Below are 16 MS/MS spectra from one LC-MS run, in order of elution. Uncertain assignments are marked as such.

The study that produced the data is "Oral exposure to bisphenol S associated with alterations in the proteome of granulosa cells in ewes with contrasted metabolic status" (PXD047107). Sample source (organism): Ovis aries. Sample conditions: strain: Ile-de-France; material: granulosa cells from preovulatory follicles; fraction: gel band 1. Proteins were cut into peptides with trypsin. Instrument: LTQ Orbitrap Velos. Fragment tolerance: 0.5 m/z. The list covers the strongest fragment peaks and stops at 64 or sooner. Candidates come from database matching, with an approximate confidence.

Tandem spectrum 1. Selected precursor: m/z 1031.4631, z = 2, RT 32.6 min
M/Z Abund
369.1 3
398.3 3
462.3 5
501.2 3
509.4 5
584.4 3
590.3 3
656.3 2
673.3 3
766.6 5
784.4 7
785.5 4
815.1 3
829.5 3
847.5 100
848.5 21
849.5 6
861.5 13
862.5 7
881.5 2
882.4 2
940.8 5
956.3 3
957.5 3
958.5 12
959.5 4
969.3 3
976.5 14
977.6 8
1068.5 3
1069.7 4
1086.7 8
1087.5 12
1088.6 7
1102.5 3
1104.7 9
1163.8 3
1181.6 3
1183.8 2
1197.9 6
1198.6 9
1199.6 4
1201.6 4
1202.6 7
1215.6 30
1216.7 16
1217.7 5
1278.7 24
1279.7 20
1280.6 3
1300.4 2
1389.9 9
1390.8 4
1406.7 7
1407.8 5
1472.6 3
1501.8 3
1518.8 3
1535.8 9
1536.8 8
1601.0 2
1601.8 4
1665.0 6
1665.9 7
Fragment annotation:
398.3: b4+
462.3: y4+
509.4: b5-H2O+
590.3: y5+
656.3: b6+
766.6: b7-H2O+
784.4: b7+
785.5: b7+ M+1
829.5: y7-H2O+
847.5: y7+
848.5: y7+ M+1
958.5: b8+
976.5: y8+
977.6: y8+ M+1
1068.5: b9-H2O+
1069.7: b9-NH3+
1087.5: y9-NH3+
1088.6: y9-NH3+ M+1
1104.7: y9+
1198.6: b10-NH3+
1199.6: b10-NH3+ M+1
1215.6: b10+
1216.7: b10+ M+1
1278.7: y10+
1279.7: y10+ M+1
1389.9: y11-NH3+
1390.8: y11-NH3+ M+1
1406.7: y11+
1407.8: y11+ M+1
1472.6: b12+
1518.8: y12-NH3+
1535.8: y12+
1536.8: y12+ M+1
1601.0: b13+
1665.0: y13+
1665.9: y13+ M+1
Peptide call: VGQLEEQC(+71.04)QEPC(+57.02)QDTVK (0.90)
PTMs: propionamide on C8 and carbamidomethylation on C12 | Order not fixed by the main ion series: V1-L4, P11-C12, D14-K17

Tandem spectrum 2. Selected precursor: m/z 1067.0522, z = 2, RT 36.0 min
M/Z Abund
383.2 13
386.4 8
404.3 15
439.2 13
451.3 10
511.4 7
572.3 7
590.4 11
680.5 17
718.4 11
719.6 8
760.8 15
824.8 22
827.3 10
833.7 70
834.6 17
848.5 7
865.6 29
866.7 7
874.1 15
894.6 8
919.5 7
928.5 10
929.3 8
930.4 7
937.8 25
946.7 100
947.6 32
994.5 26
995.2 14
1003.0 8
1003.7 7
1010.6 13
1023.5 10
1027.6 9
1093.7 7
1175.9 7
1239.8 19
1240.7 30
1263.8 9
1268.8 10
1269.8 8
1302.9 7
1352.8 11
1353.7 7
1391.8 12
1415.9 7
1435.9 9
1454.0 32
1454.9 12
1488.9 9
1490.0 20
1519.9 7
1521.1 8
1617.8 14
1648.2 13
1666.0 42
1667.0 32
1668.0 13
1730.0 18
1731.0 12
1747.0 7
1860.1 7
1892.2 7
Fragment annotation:
386.4: y3-H2O+
404.3: y3+
451.3: b4-NH3+
590.4: y5+
680.5: b6+
718.4: y6+ or y12-H2O++
824.8: y14-H2O++
833.7: y14++
848.5: y7-NH3+
865.6: y7+
894.6: b8+
937.8: y16-H2O++
946.7: y16++
1010.6: y17++
1239.8: y10+
1240.7: a11+
1268.8: b11+
1269.8: b11+ M+1
1352.8: y11+
1353.7: y11+ M+1
1415.9: b12+
1435.9: y12-H2O+
1454.0: y12+
1454.9: y12+ M+1
1666.0: y14+
1667.0: y14+ M+1
1730.0: b15+
1731.0: b15+ M+1
1892.2: y16+
Peptide call: LKPEPDTLC(+71.04)AEFKADEKK (0.75)

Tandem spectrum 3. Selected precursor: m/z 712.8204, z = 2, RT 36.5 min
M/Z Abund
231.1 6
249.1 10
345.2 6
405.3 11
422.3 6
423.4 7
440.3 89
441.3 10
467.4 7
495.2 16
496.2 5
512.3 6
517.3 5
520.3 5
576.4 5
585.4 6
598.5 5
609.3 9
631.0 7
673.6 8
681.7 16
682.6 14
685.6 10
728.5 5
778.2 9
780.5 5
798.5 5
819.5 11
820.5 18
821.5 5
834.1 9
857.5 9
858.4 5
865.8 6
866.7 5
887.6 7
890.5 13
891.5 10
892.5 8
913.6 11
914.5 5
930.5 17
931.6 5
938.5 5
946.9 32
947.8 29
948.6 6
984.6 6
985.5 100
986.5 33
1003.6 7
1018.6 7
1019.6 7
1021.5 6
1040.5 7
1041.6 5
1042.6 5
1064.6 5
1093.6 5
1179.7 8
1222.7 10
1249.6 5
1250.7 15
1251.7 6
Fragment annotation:
231.1: b2+
422.3: y4-H2O+
423.4: y4-NH3+
440.3: y4+
441.3: y4+ M+1
467.4: a4+
495.2: b4+
496.2: b4+ M+1
609.3: b5+
728.5: a6+
798.5: y8-H2O+
930.5: y9+
931.6: y9+ M+1
985.5: b9+
986.5: b9+ M+1
1042.6: b10+
1179.7: b11+
1250.7: b12+
1251.7: b12+ M+1
Peptide call: MVLENFGGDGHAR with a sodium ion in place of a proton (+21.982 Da); the site is not settled (0.90)

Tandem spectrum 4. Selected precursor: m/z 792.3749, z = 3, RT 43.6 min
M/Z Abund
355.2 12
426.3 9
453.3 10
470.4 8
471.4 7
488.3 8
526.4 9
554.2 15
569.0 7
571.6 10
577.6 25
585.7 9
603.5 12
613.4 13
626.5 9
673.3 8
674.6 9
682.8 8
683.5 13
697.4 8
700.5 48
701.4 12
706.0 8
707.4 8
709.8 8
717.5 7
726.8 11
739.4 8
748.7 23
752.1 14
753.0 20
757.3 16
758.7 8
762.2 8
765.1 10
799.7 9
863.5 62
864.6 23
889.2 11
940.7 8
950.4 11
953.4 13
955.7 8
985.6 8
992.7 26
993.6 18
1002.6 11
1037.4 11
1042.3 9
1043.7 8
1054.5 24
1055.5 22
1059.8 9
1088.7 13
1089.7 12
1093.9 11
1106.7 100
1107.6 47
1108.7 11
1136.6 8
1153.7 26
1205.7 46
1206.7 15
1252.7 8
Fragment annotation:
355.2: b3-NH3+
453.3: b4-H2O+
471.4: b4+
526.4: y4+
603.5: y10++
613.4: y5+
626.5: b11-H2O++
683.5: y6-NH3+ or b12-H2O++
700.5: y6+
701.4: y6+ M+1
709.8: y12++
757.3: b13++
863.5: y7+
864.6: y7+ M+1
889.2: y15++
953.4: y16++
992.7: y8+
993.6: y8+ M+1
1002.6: y17++
1054.5: b9-NH3+
1106.7: y9+
1107.6: y9+ M+1
1205.7: y10+
1206.7: y10+ M+1
Peptide call: QN(+0.98)QVKDNENVVNEYSSHLEK (0.65) or QNQ(+0.98)VKDNENVVNEYSSHLEK (0.15) or QNQVKDN(+0.98)ENVVNEYSSHLEK (0.10) or Q(+0.98)NQVKDNENVVNEYSSHLEK (0.05)
The doubt is over which residue is modified.

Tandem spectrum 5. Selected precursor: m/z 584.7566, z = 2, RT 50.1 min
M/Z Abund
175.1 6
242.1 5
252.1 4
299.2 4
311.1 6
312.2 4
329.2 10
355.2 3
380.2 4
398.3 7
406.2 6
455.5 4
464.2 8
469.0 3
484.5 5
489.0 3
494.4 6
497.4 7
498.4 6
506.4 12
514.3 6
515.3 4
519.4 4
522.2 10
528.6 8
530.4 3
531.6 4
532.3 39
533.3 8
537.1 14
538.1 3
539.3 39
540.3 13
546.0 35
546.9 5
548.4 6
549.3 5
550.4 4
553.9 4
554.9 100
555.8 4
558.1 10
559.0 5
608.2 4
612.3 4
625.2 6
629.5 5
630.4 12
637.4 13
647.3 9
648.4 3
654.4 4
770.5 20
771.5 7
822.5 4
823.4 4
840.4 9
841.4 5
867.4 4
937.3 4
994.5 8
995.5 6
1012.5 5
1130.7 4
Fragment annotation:
175.1: y1+
242.1: b2+
329.2: y3-NH3+
355.2: b3+
464.2: y7++
514.3: y4-H2O+
522.2: b4+
532.3: y4+
533.3: y4+ M+1
637.4: b5+
647.3: y5+
648.4: y5+ M+1
994.5: b8+
995.5: b8+ M+1
Peptide call: IQLEDWNGR with a calcium ion in place of two protons (+37.947 Da); the site is not settled (0.90)

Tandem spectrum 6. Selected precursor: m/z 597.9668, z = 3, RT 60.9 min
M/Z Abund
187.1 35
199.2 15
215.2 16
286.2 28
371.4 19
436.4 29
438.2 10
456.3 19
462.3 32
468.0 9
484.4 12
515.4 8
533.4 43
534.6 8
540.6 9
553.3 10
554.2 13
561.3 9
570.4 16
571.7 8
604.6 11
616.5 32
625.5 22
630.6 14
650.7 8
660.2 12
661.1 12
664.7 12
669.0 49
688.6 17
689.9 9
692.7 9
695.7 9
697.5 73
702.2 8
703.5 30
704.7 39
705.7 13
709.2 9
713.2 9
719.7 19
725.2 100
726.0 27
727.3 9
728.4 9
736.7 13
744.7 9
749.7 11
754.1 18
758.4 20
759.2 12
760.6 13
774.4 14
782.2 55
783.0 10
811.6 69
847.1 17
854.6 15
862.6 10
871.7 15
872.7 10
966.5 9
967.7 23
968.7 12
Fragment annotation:
286.2: b3+
456.3: b5+
462.3: y4+
515.4: y5-H2O+
533.4: y5+
534.6: y5+ M+1
553.3: b6+
630.6: b14++
669.0: y14++
697.5: y15++
703.5: y7+
754.1: y16++
811.6: y17++
847.1: y18++
Peptide call: VADLGPAADAEGGLASTVR, carrying a sodium ion in place of a proton (+21.982 Da) at an undetermined site (0.90)

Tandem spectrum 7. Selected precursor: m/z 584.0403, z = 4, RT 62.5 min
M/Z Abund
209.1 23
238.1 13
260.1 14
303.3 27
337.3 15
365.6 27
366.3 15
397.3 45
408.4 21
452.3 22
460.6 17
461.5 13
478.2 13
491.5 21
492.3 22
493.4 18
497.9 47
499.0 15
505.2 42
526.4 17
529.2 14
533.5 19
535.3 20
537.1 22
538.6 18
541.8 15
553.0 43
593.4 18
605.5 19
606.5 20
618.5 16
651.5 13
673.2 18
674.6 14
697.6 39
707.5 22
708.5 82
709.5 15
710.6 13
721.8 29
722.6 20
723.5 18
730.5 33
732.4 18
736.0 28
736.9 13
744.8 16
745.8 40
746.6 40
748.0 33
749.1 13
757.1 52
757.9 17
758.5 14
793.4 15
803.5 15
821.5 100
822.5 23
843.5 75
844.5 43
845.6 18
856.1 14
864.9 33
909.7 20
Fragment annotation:
337.3: y3-H2O+ or a4+
478.2: b5+
492.3: y4+
497.9: y14+++
593.4: b6+
605.5: y5+
606.5: b12++
618.5: y11++
697.6: y13++
707.5: b14++
730.5: b7+
745.8: y14++
843.5: b8+
844.5: b8+ M+1
864.9: b17++
Peptide call: AVGHLDDLPGTLSDLSDLHAHK, carrying a sodium ion in place of a proton (+21.982 Da) at an undetermined site (0.90)

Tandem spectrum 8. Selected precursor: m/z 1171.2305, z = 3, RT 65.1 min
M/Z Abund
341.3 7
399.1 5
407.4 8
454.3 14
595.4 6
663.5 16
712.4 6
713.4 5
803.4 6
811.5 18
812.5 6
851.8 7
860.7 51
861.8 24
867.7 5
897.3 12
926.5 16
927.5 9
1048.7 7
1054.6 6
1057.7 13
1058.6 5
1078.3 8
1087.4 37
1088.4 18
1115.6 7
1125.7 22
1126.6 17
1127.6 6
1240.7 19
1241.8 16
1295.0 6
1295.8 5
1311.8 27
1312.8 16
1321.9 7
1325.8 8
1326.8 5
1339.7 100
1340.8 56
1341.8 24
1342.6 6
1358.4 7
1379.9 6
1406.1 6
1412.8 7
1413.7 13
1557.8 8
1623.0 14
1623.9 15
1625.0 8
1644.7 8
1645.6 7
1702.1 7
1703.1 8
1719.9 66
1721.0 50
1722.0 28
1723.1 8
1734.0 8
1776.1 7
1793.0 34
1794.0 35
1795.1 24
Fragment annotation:
399.1: b3+
454.3: y7++
663.5: y5+
712.4: b6+
811.5: b7+
812.5: b7+ M+1
860.7: y15++
897.3: b16++
926.5: b8+
927.5: b8+ M+1
1054.6: b9+
1087.4: y19++
1125.7: y9+
1126.6: y9+ M+1
1240.7: y10+ or b11+
1311.8: y11+ or a12+
1321.9: b12-H2O+
1339.7: b12+
1340.8: b12+ M+1
1412.8: y12+
1623.0: y14+
1623.9: y14+ M+1
1644.7: y29++
1719.9: y15+
1721.0: y15+ M+1
1793.0: b16+
1794.0: b16+ M+1
Peptide call: SHC(+71.04)IAEVDKDAVPENLPPLTADFAEDKEVC(+57.02)K (0.85)
PTMs: propionamide on C3 and carbamidomethylation on C30 | Order not fixed by the main ion series: S1-H2, I4-E6, D10-V12, P13-L16, P18-L19, T20-D22, F23-A24, E25-D26, K27-K31

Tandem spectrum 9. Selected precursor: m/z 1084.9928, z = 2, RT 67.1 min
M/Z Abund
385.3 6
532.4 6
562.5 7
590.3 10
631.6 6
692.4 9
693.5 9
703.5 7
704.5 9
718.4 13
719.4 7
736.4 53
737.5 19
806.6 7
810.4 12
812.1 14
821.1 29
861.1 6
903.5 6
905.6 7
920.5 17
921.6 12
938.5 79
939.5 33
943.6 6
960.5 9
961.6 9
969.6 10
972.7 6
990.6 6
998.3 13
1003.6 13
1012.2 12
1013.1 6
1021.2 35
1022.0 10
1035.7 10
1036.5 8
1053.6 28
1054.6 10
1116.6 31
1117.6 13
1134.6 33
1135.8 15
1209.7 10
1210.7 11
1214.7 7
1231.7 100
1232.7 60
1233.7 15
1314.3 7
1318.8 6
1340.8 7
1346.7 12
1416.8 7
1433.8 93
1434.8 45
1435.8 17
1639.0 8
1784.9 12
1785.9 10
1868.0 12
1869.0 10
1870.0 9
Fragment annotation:
385.3: y3+
532.4: y4+
718.4: y6-H2O+
736.4: y6+
737.5: y6+ M+1
806.6: b7-NH3+
812.1: y13-H2O++
821.1: y13++
920.5: y8-H2O+
921.6: y8-H2O+ M+1
938.5: y8+
939.5: y8+ M+1
960.5: b8+
990.6: y16-H2O++
1012.2: b17++
1053.6: y9+
1054.6: y9+ M+1
1116.6: b9+
1117.6: b9+ M+1
1209.7: y10+
1214.7: b10-NH3+
1231.7: b10+
1232.7: b10+ M+1
1318.8: b11+
1346.7: y11+
1416.8: b12-NH3+
1433.8: b12+
1434.8: b12+ M+1
1784.9: b15+
1785.9: b15+ M+1
1868.0: b16-H2O+ or y15-NH3+
Peptide call: GNLEDFFHRN(+0.98)SDGFFTHK (0.99)
PTMs: deamidation on N10 | Order not fixed by the main ion series: G1-D5, G13-F14, T16-H17

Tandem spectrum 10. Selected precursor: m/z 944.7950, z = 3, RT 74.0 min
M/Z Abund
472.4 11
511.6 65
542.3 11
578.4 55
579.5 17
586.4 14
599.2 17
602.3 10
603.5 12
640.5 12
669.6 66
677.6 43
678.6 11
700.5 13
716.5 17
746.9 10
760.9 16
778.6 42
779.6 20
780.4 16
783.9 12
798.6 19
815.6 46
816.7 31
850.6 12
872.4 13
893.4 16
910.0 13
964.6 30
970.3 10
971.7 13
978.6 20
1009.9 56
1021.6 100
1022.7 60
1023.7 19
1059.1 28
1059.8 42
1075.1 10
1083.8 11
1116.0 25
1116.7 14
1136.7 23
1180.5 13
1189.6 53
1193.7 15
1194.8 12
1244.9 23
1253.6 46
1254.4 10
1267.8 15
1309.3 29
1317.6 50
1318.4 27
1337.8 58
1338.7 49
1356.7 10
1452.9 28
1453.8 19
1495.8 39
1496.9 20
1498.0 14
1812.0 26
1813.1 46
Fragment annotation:
511.6: y8++
578.4: y4+
579.5: y4+ M+1
586.4: b5-NH3+
603.5: b5+
669.6: y12++
677.6: y5+
678.6: y5+ M+1
716.5: b6+
778.6: y6+
779.6: y6+ M+1
783.9: y14++
798.6: b7-NH3+
815.6: b7+
816.7: b7+ M+1
964.6: y7+
978.6: b8+
1009.9: y17++
1021.6: y8+
1022.7: y8+ M+1
1059.1: y18++
1116.0: y19++
1136.7: y9+
1193.7: y10+
1194.8: y10+ M+1
1253.6: y21++
1267.8: b10+
1317.6: y22++
1337.8: y12+
1338.7: y12+ M+1
1452.9: y13+
1453.8: y13+ M+1
1495.8: b12+
1496.9: b12+ M+1
1812.0: b16+
Peptide call: AKQQFLVYC(+57.02)EIDGSGN(+0.98)GWTVFQKR (0.95)
PTMs: carbamidomethylation on C9 and deamidation on N16 | Order not fixed by the main ion series: A1-K2, Q4-F5, C9-E10, G13-S14, F21-R24

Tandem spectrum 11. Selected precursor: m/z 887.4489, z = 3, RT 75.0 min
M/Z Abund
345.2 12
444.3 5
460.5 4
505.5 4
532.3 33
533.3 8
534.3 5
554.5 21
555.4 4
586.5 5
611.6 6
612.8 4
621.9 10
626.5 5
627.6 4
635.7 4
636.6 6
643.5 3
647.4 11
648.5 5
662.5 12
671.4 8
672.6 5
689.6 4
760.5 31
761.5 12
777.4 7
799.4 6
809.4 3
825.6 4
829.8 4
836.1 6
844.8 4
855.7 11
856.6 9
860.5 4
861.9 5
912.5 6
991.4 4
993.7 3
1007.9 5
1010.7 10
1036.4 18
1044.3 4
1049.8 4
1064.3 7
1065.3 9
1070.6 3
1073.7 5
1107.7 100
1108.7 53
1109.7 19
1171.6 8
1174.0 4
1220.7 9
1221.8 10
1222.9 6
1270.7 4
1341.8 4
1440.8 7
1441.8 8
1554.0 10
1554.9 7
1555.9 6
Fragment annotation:
532.3: y6+
533.3: y6+ M+1
554.5: y11++
586.5: b9++
647.4: y7+
648.5: y7+ M+1
662.5: b11-H2O++
671.4: b11++ or b5+
760.5: y8+
761.5: y8+ M+1
777.4: b13++
799.4: b6+
912.5: b7+
1010.7: y10+
1064.3: y20++
1065.3: b18++
1107.7: y11+
1108.7: y11+ M+1
1171.6: b9+
1220.7: y12+
1270.7: b10+
1341.8: b11+
1440.8: b12+
1441.8: b12+ M+1
Peptide call: TC(+57.02)EE(+14.02)HQLC(+57.02)VVAVLPHILDTGAAGR (0.45) or TC(+57.02)E(+14.02)EHQLC(+57.02)VVAVLPHILDTGAAGR (0.45)
The doubt is over which residue is modified.
Source protein: Protein disulfide-isomerase A6 (PDIA6, A0A6P3YI89) | Protein's organism: Ovis aries

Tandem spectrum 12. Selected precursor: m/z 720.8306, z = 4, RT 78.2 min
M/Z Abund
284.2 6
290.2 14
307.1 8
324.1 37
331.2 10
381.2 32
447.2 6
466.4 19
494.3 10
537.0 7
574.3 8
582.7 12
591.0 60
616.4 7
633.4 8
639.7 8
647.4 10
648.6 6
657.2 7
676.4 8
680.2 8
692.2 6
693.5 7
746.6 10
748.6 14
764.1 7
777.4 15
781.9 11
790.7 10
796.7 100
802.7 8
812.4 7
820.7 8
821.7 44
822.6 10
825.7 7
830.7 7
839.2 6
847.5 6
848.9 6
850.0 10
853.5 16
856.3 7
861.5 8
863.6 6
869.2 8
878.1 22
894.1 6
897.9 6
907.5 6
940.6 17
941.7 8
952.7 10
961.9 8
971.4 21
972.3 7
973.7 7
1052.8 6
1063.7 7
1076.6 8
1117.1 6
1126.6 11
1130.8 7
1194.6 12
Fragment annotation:
324.1: b2+
381.2: b3+
494.3: b4+
647.4: y6+
748.6: y7+
777.4: b7+
796.7: y21+++
821.7: y15++
853.5: y23+++
861.5: y8+
878.1: y16++
894.1: b15-H2O++
940.6: b8+
941.7: b8+ M+1
971.4: y17++
1052.8: y18++
1076.6: y10+
1117.1: y19++
1126.6: b9+
Peptide call: YC(+57.02)GIPGEYWLGNDKISQLTNMGPTK with a calcium ion in place of two protons (+37.947 Da) (unlocalised) (0.90)

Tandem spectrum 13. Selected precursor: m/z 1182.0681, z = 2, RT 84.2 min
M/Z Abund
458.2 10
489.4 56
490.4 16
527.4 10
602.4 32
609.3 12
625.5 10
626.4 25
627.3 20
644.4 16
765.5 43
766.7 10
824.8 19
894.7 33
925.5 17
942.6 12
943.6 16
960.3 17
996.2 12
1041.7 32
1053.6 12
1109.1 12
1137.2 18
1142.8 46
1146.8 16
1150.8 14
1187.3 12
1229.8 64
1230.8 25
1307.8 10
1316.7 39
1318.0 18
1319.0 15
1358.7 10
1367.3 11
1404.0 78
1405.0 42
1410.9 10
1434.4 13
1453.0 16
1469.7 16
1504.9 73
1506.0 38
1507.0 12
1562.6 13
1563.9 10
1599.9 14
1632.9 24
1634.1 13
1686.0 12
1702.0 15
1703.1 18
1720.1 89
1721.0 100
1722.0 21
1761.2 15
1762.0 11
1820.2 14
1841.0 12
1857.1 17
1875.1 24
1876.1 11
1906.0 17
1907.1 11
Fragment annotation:
458.2: b4+
489.4: y4+
490.4: y4+ M+1
527.4: b5-H2O+
602.4: y5+
626.4: b6-H2O+
644.4: b6+
765.5: y6+
894.7: y7+
942.6: b9-H2O+
943.6: b9-NH3+
1041.7: y8+
1142.8: y9+
1229.8: y10+
1230.8: y10+ M+1
1316.7: y11+
1404.0: y12+
1405.0: y12+ M+1
1469.7: b14+
1504.9: y13+
1506.0: y13+ M+1
1632.9: y14+
1702.0: y15-H2O+
1720.1: y15+
1721.0: y15+ M+1
1857.1: b17-H2O+
1875.1: b17+
1876.1: b17+ M+1
1906.0: y17+
1907.1: y17+ M+1
Peptide call: NN(+0.98)VESVSQTSSSTFEYITQLK (0.65) or N(+0.98)NVESVSQTSSSTFEYITQLK (0.30)
The doubt is over which residue is modified.

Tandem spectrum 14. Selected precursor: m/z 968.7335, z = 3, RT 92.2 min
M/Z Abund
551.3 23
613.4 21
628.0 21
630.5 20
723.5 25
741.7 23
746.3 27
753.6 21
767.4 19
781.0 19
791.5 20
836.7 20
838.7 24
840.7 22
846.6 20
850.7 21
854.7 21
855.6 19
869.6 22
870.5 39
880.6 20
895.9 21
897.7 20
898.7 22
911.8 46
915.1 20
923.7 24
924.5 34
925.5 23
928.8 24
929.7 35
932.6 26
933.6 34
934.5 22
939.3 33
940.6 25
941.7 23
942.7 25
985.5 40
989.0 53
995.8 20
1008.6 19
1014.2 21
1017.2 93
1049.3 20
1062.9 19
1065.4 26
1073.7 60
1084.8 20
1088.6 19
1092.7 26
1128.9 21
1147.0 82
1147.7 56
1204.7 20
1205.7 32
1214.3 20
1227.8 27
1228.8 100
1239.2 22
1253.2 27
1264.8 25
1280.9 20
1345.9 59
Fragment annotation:
551.3: y5+
723.5: y7+
781.0: y14++
838.7: y15++
850.7: b16++
870.5: y8+
929.7: b8+
985.5: y9+
1017.2: y20++
1073.7: y21++
1147.0: y22++
1205.7: y11+
1228.8: y23++
1345.9: y25++
Peptide call: LTYAYFIGGDAGDAFDGYDFGDDSSDK, carrying a sodium ion in place of a proton (+21.982 Da) at an undetermined site (0.90)

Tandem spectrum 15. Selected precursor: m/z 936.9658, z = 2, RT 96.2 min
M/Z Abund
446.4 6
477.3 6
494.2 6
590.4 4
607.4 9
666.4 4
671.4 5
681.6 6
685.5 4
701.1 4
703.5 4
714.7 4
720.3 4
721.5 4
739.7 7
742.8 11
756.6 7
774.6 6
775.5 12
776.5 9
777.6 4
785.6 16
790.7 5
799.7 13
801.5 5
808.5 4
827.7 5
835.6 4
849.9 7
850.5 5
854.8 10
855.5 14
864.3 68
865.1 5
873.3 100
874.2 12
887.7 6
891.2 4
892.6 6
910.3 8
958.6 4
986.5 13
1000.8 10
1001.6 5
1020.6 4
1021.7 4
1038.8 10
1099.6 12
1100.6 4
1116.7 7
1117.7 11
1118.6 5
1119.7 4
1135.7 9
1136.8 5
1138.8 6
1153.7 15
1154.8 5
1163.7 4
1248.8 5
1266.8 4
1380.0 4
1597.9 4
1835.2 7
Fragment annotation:
446.4: y4+
477.3: b4-NH3+
494.2: b4+
590.4: b5-NH3+
607.4: b5+
703.5: b6-NH3+
720.3: b6+
756.6: y7-H2O+
774.6: y7+
855.5: b7-H2O+
873.3: b7+
874.2: b7+ M+1
887.7: y8+
958.6: a8+
986.5: b8+
1000.8: y9+
1001.6: y9+ M+1
1099.6: b9+
1100.6: b9+ M+1
1135.7: y10-H2O+
1136.8: y10-H2O+ M+1
1153.7: y10+
1154.8: y10+ M+1
1248.8: y11-H2O+
1266.8: y11+
1380.0: y12+
1597.9: b14+
Peptide call: SNYELIDILSQLGIEK and a calcium ion in place of two protons (+37.947 Da), position not fixed by the fragments (0.90)

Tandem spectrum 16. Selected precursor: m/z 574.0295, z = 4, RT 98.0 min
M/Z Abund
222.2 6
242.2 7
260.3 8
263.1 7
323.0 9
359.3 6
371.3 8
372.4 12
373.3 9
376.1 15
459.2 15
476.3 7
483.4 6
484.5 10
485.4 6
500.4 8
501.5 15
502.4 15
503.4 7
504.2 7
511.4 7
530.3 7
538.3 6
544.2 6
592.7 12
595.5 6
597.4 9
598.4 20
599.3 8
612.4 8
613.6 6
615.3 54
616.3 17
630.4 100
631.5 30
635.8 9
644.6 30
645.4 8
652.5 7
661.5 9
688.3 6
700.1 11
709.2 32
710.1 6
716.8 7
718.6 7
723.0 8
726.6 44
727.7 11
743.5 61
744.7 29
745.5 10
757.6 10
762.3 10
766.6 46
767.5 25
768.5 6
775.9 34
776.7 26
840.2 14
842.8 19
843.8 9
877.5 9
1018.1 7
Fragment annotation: no assignments
Peptide call: unidentified